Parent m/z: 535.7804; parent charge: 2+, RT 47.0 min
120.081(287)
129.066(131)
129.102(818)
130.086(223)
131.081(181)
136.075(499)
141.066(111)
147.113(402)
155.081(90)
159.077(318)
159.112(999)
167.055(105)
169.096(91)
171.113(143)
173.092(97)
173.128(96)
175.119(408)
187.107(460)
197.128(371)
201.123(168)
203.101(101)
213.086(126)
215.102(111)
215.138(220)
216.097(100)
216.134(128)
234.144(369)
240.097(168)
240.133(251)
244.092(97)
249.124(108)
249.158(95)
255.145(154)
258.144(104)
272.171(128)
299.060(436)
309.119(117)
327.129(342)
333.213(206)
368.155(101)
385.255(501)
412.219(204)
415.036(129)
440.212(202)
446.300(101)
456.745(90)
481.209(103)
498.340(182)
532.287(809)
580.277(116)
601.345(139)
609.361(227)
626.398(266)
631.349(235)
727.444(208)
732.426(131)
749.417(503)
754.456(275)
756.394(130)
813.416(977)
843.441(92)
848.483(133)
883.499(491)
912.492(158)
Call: ASVGM(ox)YLVSK, probability 0.99
Formula: C47H79N11O15S; Calculated mass: 1069.5478 Da; Error: -1.4 ppm; Backbone bonds with an ion: 8 of 9; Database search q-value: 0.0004; Source protein: Asparagine synthetase [glutamine-hydrolyzing] (ASNS, A0A2B4SGE9); Organism: Stylophora pistillata; Neutral mass: 1069.546 Da
Fragment ions: y1 (147.113) | y2 (234.144) | y3 (333.213) | y4 (446.300) | y5 (609.361) | y6 (756.394) | y7 (813.416) | y8 (912.492) | y8^2+ (456.745) | b2 (159.077) | b3 (258.144) | y1-H2O (129.102) | y1-NH3 (130.086) | y2-H2O (216.134) | y7-CH4SO (749.417) | y8-CH4SO (848.483) | b2-H2O (141.066) | b3-H2O (240.133) | a2 (131.081) | internal-GM(ox)YL (481.209) | imm. Y (136.075)

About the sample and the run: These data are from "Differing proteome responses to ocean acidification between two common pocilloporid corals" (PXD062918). The sample comes from Stylophora pistillata. The digesting enzyme was trypsin. These are HCD spectra.